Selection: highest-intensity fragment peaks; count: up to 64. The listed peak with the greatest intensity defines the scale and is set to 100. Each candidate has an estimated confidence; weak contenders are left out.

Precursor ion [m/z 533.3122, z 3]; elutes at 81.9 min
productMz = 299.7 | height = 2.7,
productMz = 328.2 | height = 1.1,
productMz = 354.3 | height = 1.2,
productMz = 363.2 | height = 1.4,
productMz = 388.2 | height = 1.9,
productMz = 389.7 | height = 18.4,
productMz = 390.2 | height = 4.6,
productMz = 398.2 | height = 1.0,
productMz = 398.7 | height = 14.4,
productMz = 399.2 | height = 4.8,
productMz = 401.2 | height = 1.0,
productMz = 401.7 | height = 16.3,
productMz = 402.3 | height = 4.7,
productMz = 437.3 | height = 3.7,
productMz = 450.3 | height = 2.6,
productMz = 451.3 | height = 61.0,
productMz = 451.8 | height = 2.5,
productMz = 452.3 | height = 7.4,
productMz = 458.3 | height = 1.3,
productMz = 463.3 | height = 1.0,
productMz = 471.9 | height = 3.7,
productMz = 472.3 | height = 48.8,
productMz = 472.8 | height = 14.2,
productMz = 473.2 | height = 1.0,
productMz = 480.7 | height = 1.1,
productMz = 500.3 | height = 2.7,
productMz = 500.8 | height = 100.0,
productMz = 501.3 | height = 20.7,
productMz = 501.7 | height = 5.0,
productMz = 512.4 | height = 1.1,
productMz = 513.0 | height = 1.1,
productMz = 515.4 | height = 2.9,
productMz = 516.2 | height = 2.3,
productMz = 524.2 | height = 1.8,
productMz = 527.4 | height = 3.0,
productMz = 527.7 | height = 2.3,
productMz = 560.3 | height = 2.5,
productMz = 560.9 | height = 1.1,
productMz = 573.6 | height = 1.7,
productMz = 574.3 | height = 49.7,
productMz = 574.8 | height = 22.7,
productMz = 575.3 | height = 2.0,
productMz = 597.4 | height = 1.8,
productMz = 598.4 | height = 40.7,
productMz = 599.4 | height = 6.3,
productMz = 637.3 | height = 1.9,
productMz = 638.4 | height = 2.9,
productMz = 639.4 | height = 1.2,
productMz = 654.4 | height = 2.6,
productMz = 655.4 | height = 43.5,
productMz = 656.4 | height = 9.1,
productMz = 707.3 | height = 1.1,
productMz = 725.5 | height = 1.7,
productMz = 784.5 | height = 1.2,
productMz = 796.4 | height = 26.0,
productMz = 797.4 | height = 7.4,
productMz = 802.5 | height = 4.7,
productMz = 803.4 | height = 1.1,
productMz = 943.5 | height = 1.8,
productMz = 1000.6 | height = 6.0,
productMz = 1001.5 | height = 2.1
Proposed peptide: [+304.2071]-AYVSAFGFK[+304.2071]
Match probability: 99%
Formula: C65[13C]14H118N12[15N]4O18
Calculated mass: 1596.9161 Da
Mass error: -0.8 ppm
Intensity explained: 76%
Cleavages seen: 5 of 8
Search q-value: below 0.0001
Source protein: Energy-dependent translational throttle protein EttA (ettA, A0A291Q8M3)
Position in protein: 424-432
Residues whose order the peaks leave open: A1-S4
Matched peaks: 500.8 (b_7^2+), 451.3 (y_1), 574.3 (b_8^2+), 472.3 (b_6^2+), 655.4 (y_3), 598.4 (y_2), 796.4 (b_5), 389.7 (b_5-18^2+), 401.7 (y_4^2+), 398.7 (b_5^2+), 656.4 (y_3 M+1), 797.4 (b_5 M+1), 599.4 (y_2 M+1), 1000.6 (b_7), 802.5 (y_4), 437.3 (y_5^2+), 299.7 (y_2^2+), 1001.5 (b_7 M+1), 803.4 (y_4 M+1)

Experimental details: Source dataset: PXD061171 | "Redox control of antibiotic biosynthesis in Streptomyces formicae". Organism of origin: Streptomyces formicae. Sample conditions: material: whole-cell biomass; medium: SFM agar; time: 5 days growth. Proteins were digested with trypsin. Acquired on Orbitrap Eclipse with CID. Fragments were measured at unit resolution, so match them within 0.5 m/z.